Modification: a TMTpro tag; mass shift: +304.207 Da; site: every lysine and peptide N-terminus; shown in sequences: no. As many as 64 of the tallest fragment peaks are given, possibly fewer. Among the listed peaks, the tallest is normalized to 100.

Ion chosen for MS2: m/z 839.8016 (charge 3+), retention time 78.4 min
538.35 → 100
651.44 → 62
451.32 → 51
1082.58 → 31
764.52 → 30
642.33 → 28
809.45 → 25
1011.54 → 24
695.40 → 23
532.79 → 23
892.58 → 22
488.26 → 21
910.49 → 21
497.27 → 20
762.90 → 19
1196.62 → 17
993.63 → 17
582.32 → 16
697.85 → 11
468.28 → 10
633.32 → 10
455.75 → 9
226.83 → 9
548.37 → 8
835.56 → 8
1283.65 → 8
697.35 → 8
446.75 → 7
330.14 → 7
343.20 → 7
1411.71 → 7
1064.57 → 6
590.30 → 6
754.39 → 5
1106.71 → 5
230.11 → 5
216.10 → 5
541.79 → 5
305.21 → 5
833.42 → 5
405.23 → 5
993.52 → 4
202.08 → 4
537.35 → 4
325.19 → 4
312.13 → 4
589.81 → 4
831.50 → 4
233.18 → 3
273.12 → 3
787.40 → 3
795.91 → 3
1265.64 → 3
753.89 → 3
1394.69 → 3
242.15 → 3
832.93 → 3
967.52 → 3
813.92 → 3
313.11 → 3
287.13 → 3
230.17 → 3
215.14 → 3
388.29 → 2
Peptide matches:
1. YNLNTTANSQLTGALLSK, 90%
Modifications: only the fixed ones; Calculated mass: 2516.4095 Da; Share of listed intensity explained: 69%; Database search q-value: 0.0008; Protein: Uncharacterized protein (Bd2726, Q6MJP4); Position in protein: 381-398; Taxon: Bdellovibrio bacteriovorus; Neutral mass: 2516.383 Da; Order taken from the database: none
Identified fragments: 202.08 internal NS, 215.14 internal LT, 216.10 internal NT, 230.11 internal TGA, 242.15 internal QL, 273.12 internal ANS, 287.13 internal TAN, 305.21 tag ion, 312.13 internal NSQ-H2O, 325.19 internal QLT-H2O, 330.14 internal NSQ, 343.20 internal QLT, 451.32 y(1), 468.28 b(1), 538.35 y(2), 582.32 b(2), 651.44 y(3), 695.40 b(3), 764.52 y(4), 809.45 b(4), 835.56 y(5), 892.58 y(6), 910.49 b(5), 993.52 b(6)-H2O, 993.63 y(7), 1011.54 b(6), 1064.57 b(7)-H2O, 1082.58 b(7), 1106.71 y(8), 1196.62 b(8), 1265.64 b(9)-H2O, 1283.65 b(9), 1394.69 b(10)-NH3, 1411.71 b(10)

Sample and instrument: For digestion, trypsin was used. Instrument | Orbitrap Fusion Lumos.